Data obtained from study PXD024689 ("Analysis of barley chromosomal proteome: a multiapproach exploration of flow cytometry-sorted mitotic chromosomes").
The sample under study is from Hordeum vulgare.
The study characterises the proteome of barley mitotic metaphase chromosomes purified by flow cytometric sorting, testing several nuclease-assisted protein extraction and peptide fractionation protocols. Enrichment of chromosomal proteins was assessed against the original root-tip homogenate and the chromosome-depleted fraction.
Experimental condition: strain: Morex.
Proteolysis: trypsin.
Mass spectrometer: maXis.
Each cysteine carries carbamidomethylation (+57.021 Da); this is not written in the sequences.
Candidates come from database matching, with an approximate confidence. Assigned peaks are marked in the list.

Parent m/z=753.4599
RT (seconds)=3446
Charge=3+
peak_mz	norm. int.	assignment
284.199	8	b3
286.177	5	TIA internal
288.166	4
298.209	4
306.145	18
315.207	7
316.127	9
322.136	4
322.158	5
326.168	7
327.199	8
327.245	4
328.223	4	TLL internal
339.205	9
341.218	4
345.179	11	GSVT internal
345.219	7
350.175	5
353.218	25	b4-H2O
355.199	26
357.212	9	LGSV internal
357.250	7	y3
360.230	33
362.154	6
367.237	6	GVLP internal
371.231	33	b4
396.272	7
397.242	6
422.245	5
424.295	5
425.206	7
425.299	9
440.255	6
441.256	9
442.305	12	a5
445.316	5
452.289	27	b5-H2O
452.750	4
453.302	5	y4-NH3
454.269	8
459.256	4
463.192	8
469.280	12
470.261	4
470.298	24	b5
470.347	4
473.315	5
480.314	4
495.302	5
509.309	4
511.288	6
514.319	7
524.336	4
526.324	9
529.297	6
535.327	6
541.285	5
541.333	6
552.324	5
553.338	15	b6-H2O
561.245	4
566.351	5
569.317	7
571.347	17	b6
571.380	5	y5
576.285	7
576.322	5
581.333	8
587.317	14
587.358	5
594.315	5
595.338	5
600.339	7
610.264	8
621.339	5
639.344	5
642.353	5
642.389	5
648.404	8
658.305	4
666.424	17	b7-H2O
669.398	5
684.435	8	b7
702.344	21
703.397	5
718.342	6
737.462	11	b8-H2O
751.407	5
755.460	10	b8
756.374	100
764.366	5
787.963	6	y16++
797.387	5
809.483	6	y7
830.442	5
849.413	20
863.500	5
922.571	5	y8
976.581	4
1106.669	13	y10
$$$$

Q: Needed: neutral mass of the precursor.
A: Subtract 1.00728 from the m/z and multiply the result by 3: 2257.358 Da.

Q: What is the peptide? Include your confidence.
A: LLGSVTIAAGGVLPSIHTTLLPK
Match confidence: secure, 99%
Alternatives: nothing close

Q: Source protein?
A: Histone H2A (LOC123407816, F2EEP4), residues 101 to 123.

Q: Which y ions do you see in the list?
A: y3, y5, y7, y8, y10 and y16.

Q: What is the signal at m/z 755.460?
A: Ion b8 is the peak at m/z 755.460: the first 8 residues (LLGSVTIA), charge 1+.

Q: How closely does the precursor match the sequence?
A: Error in ppm: +7.5 (calculated m/z 753.4543).